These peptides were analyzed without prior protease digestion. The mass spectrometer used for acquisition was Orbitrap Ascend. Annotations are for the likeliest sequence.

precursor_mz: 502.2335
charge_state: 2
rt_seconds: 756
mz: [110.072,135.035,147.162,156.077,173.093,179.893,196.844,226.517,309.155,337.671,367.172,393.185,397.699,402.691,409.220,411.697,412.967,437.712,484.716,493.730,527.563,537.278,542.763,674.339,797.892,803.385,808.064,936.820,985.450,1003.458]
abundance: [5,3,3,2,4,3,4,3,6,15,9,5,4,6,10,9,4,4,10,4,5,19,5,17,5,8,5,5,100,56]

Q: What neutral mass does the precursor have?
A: 1002.452 Da, found by subtracting 1.00728 from the m/z and multiplying the difference by 2.

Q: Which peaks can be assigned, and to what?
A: 409.220 (y3 +RAY); 537.278 (y4 +Q); 674.339 (y5 +H); 337.671 (y5++); 803.385 (y6 +E); 437.712 (y7++ +A); 411.697 (b7++); 393.185 (y6-H2O++); 367.172 (b6-H2O++); 402.691 (b7-H2O++); 173.093 (a2); 1003.458 (parent); 110.072 (Imm-H)

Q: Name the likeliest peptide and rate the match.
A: EAEHQRAY (very strong)